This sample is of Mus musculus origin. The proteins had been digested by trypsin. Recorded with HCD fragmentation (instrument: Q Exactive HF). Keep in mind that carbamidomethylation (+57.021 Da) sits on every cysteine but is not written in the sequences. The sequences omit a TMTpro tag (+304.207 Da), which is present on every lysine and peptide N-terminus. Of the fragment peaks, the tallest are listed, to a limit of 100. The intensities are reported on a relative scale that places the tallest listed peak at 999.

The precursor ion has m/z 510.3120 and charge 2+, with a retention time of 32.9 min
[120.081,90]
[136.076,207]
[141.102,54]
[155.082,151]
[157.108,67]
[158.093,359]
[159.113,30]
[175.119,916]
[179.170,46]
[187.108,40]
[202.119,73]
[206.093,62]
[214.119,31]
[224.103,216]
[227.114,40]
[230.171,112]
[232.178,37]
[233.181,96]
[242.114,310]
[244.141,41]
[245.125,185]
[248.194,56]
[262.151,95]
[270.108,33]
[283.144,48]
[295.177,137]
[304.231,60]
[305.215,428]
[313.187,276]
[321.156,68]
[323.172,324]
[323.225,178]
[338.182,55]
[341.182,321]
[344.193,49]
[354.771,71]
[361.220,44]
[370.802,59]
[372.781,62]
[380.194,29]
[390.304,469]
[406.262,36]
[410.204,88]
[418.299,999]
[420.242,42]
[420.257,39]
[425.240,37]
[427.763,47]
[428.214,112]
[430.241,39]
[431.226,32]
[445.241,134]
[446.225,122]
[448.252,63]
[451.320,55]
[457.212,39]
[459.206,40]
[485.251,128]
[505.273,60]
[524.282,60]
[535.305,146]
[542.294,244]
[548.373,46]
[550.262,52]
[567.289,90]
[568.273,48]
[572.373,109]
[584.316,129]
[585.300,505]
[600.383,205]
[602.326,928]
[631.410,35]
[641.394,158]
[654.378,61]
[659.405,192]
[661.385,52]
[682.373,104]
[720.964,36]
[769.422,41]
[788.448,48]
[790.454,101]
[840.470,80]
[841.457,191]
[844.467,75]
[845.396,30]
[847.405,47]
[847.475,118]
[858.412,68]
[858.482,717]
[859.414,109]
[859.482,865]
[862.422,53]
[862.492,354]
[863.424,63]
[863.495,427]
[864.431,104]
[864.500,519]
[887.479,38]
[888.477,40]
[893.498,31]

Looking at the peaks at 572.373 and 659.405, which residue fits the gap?
Here the gap is 87.032, a match for serine (S) with its residue mass of 87.032.

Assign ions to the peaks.
157.108 y1-18
158.093 y1-17
175.119 y1
224.103 internal PGS-18
242.114 internal PGS
244.141 y2-18
245.125 y2-17
262.151 y2
305.215 tag ion
341.182 internal PGSV
344.193 y3-17
361.220 y3
390.304 a1
418.299 b1
428.214 internal PGSVS
430.241 y4-18
431.226 y4-17
448.252 y4
505.273 y5
572.373 b3
584.316 y6-18
585.300 y6-17
602.326 y6
631.410 a4
641.394 b4-18
659.405 b4

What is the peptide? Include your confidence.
{"IPGSVSR": "99%"}

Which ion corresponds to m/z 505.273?
The peak at m/z 505.273 is the ion y5, which here means the last 5 residues (GSVSR), charge 1+.

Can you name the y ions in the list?
y1, y2, y3, y4, y5 and y6.

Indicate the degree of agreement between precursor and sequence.
Since the calculated m/z is 510.3121, the error works out to -0.1 ppm.